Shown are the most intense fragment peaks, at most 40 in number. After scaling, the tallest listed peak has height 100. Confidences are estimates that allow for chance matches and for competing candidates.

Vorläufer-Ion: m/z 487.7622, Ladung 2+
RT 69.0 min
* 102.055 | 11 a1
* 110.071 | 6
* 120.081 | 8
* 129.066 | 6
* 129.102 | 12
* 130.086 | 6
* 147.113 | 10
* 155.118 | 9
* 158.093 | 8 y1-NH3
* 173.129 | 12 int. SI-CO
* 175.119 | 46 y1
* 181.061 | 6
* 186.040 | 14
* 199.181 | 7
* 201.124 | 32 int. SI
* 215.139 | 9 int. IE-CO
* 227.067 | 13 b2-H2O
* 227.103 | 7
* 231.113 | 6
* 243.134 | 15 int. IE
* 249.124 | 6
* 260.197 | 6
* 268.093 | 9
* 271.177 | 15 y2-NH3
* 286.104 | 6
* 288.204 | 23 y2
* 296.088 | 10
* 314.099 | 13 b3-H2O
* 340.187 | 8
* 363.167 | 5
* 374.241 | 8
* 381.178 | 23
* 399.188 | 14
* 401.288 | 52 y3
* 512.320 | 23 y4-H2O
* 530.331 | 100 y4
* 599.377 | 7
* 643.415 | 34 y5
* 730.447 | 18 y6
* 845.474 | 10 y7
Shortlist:
  EN[+0.9840]SIELLR, almost certain
PTMs: deamidation on N2
Chemical formula: C41H71N11O16
Intensity explained: 69%
Backbone bonds with an ion: 7 of 7
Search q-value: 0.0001
Protein: Phosphoglucosamine mutase (glmM, Q8R6A7)
Position in protein: 300-307
Organism: Fusobacterium nucleatum
Order not fixed by the main ion series: none

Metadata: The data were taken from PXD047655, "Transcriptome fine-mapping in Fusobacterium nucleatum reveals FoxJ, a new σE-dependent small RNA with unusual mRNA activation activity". The specimen is from Fusobacterium nucleatum subsp. nucleatum ATCC 23726. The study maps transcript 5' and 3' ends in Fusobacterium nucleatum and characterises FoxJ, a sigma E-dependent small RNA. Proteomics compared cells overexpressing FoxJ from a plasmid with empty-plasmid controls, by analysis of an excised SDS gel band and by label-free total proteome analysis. Recorded for this sample: strain: ATCC 23726; material: cells; genome: NZ_CP028109.1. Digestion enzyme: trypsin. Acquisition details: instrument Orbitrap Fusion, fragmentation HCD.